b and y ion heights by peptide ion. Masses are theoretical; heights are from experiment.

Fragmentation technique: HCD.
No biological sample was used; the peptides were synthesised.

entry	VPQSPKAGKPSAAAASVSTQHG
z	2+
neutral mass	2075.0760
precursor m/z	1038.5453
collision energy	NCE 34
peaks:
m_z: 213.098, int: 1000, assignment: y2+ / m_z: 1183.570, int: 674, assignment: y13+ / m_z: 893.520, int: 380, assignment: b9+ / m_z: 529.237, int: 353, assignment: y5+ / m_z: 832.939, int: 333, assignment: y18++
m_z: 1368.687, int: 307, assignment: y15+ / m_z: 989.011, int: 255, assignment: y21++ / m_z: 412.219, int: 251, assignment: b4+ / m_z: 708.404, int: 175, assignment: b7+ / m_z: 1439.724, int: 167, assignment: y16+
m_z: 197.128, int: 151, assignment: b2+ / m_z: 876.455, int: 149, assignment: y19++ / m_z: 341.157, int: 135, assignment: y3+ / m_z: 637.367, int: 135, assignment: b6+ / m_z: 628.305, int: 130, assignment: y6+
m_z: 442.204, int: 123, assignment: y4+ / m_z: 857.411, int: 108, assignment: y9+ / m_z: 940.485, int: 101, assignment: y20++ / m_z: 715.337, int: 95, assignment: y7+ / m_z: 765.425, int: 92, assignment: b8+
m_z: 325.187, int: 88, assignment: b3+

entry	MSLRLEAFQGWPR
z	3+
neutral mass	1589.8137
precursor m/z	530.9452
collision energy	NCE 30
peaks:
m_z: 730.392, int: 1000, assignment: b6+ / m_z: 730.394, int: 1000, assignment: y12++ / m_z: 515.273, int: 954, assignment: y4+ / m_z: 801.429, int: 566, assignment: b7+ / m_z: 643.331, int: 420, assignment: y5+
m_z: 948.497, int: 279, assignment: b8+ / m_z: 686.878, int: 236, assignment: y11++ / m_z: 272.172, int: 225, assignment: y2+ / m_z: 458.251, int: 101, assignment: y3+ / m_z: 790.399, int: 89, assignment: y6+
m_z: 175.119, int: 58, assignment: y1+ / m_z: 401.218, int: 56, assignment: b7++ / m_z: 861.437, int: 49, assignment: y7+ / m_z: 219.080, int: 48, assignment: b2+ / m_z: 365.699, int: 41, assignment: b6++
m_z: 1133.577, int: 37, assignment: b10+ / m_z: 630.336, int: 36, assignment: y10++ / m_z: 488.265, int: 35, assignment: b4+ / m_z: 322.169, int: 31, assignment: y5++ / m_z: 395.703, int: 24, assignment: y6++
m_z: 601.349, int: 22, assignment: b5+ / m_z: 474.752, int: 21, assignment: b8++ / m_z: 1076.556, int: 20, assignment: b9+ / m_z: 538.781, int: 13, assignment: b9++ / m_z: 567.292, int: 11, assignment: b10++
m_z: 229.629, int: 8, assignment: y3++ / m_z: 1103.563, int: 7, assignment: y9+ / m_z: 990.479, int: 6, assignment: y8+

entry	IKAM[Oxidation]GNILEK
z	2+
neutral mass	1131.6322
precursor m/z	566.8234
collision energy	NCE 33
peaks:
m_z: 510.281, int: 1000, assignment: y9++ / m_z: 891.460, int: 945, assignment: y8+ / m_z: 147.113, int: 345, assignment: y1+ / m_z: 744.407, int: 304, assignment: b7+ / m_z: 673.388, int: 282, assignment: y6+
m_z: 276.155, int: 265, assignment: y2+ / m_z: 242.186, int: 250, assignment: b2+ / m_z: 389.239, int: 249, assignment: y3+ / m_z: 820.423, int: 197, assignment: y7+ / m_z: 631.323, int: 191, assignment: b6+
m_z: 313.223, int: 94, assignment: b3+ / m_z: 857.491, int: 76, assignment: b8+ / m_z: 502.324, int: 72, assignment: y4+ / m_z: 1019.555, int: 54, assignment: y9+ / m_z: 986.534, int: 45, assignment: b9+
m_z: 517.280, int: 24, assignment: b5+ / m_z: 316.165, int: 20, assignment: b6++ / m_z: 460.259, int: 20, assignment: b4+ / m_z: 372.707, int: 20, assignment: b7++ / m_z: 259.144, int: 19, assignment: b5++
m_z: 446.234, int: 15, assignment: y8++ / m_z: 410.715, int: 10, assignment: y7++

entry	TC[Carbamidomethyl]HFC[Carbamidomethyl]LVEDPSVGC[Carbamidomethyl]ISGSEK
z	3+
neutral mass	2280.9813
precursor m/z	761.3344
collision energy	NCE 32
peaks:
m_z: 837.377, int: 1000, assignment: y8+ / m_z: 819.328, int: 437, assignment: b6+ / m_z: 507.241, int: 350, assignment: y5+ / m_z: 1120.530, int: 337, assignment: y11+ / m_z: 1162.466, int: 316, assignment: b9+
m_z: 918.396, int: 307, assignment: b7+ / m_z: 936.445, int: 297, assignment: y9+ / m_z: 706.244, int: 291, assignment: b5+ / m_z: 1023.478, int: 267, assignment: y10+ / m_z: 560.769, int: 253, assignment: y11++
m_z: 620.325, int: 175, assignment: y6+ / m_z: 420.209, int: 173, assignment: y4+ / m_z: 780.356, int: 170, assignment: y7+ / m_z: 399.145, int: 165, assignment: b3+ / m_z: 1047.439, int: 142, assignment: b8+
m_z: 546.213, int: 136, assignment: b4+ / m_z: 363.187, int: 76, assignment: y3+ / m_z: 147.113, int: 61, assignment: y1+ / m_z: 410.167, int: 52, assignment: b6++ / m_z: 1364.600, int: 50, assignment: y13+
m_z: 1235.557, int: 49, assignment: y12+ / m_z: 1346.550, int: 41, assignment: b11+ / m_z: 353.625, int: 40, assignment: b5++ / m_z: 459.702, int: 36, assignment: b7++ / m_z: 276.155, int: 34, assignment: y2+
m_z: 581.736, int: 27, assignment: b9++ / m_z: 468.726, int: 13, assignment: y9++ / m_z: 262.086, int: 12, assignment: b2+ / m_z: 673.779, int: 11, assignment: b11++

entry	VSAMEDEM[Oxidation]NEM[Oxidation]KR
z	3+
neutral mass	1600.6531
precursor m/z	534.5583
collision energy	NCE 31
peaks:
m_z: 751.800, int: 1000, assignment: y12++ / m_z: 708.284, int: 664, assignment: y11++ / m_z: 672.765, int: 498, assignment: y10++ / m_z: 607.245, int: 340, assignment: y9++ / m_z: 187.108, int: 256, assignment: b2+
m_z: 542.724, int: 182, assignment: y8++ / m_z: 175.119, int: 101, assignment: y1+ / m_z: 1084.440, int: 89, assignment: y8+ / m_z: 1213.482, int: 82, assignment: y9+ / m_z: 693.335, int: 72, assignment: y5+
m_z: 485.210, int: 67, assignment: y7++ / m_z: 840.370, int: 63, assignment: y6+ / m_z: 969.413, int: 59, assignment: y7+ / m_z: 258.145, int: 47, assignment: b3+ / m_z: 303.214, int: 41, assignment: y2+
m_z: 579.292, int: 41, assignment: y4+ / m_z: 450.249, int: 35, assignment: y3+

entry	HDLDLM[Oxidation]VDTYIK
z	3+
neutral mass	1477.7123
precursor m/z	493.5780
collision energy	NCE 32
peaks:
m_z: 594.288, int: 1000, assignment: b5+ / m_z: 481.204, int: 859, assignment: b4+ / m_z: 738.403, int: 463, assignment: y6+ / m_z: 639.335, int: 447, assignment: y5+ / m_z: 147.113, int: 298, assignment: y1+
m_z: 253.093, int: 244, assignment: b2+ / m_z: 524.308, int: 232, assignment: y4+ / m_z: 260.197, int: 214, assignment: y2+ / m_z: 741.324, int: 200, assignment: b6+ / m_z: 366.177, int: 106, assignment: b3+
m_z: 423.260, int: 69, assignment: y3+ / m_z: 371.165, int: 55, assignment: b6++ / m_z: 885.439, int: 22, assignment: y7+ / m_z: 443.223, int: 18, assignment: y7++

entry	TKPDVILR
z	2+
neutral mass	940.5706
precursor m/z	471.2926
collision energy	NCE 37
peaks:
m_z: 712.435, int: 1000, assignment: y6+ / m_z: 500.355, int: 409, assignment: y4+ / m_z: 175.119, int: 284, assignment: y1+ / m_z: 615.382, int: 177, assignment: y5+ / m_z: 230.150, int: 106, assignment: b2+
m_z: 356.721, int: 79, assignment: y6++ / m_z: 401.287, int: 53, assignment: y3+ / m_z: 288.203, int: 28, assignment: y2+